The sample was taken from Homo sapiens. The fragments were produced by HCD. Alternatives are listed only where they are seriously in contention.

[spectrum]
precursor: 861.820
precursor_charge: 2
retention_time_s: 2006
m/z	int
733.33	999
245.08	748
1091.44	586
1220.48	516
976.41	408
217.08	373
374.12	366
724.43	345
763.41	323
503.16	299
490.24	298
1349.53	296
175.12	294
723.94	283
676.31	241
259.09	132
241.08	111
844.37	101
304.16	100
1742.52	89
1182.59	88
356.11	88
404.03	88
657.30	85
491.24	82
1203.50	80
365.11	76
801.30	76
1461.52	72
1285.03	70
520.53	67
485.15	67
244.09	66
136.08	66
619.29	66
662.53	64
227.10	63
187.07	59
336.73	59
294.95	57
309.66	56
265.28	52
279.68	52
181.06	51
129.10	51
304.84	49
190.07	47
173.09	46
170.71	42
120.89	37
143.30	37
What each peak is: y1 +R 175.12, y2 +E 304.16, y3 +W 490.24, y4 +E 619.29, y5 +G 676.31, y6 +G 733.33, y8 +NE 976.41, y9 +D 1091.44, y10 +E 1220.48, y11 +E 1349.53, b2 +DE 245.08, b3 +E 374.12, b4 +E 503.16, y7-H2O 844.37, b3-H2O 356.11, b4-H2O 485.15, a2 217.08, int. EG 187.07, int. EE-H2O 241.08, int. NE 244.09, int. EE 259.09
Possible peptides: {"DEEEEDNEGGEWER": "very high, 99%"}
Species: Homo sapiens; Neutral mass: 1721.625 Da; Order taken from the database: D1-E2, N7-E8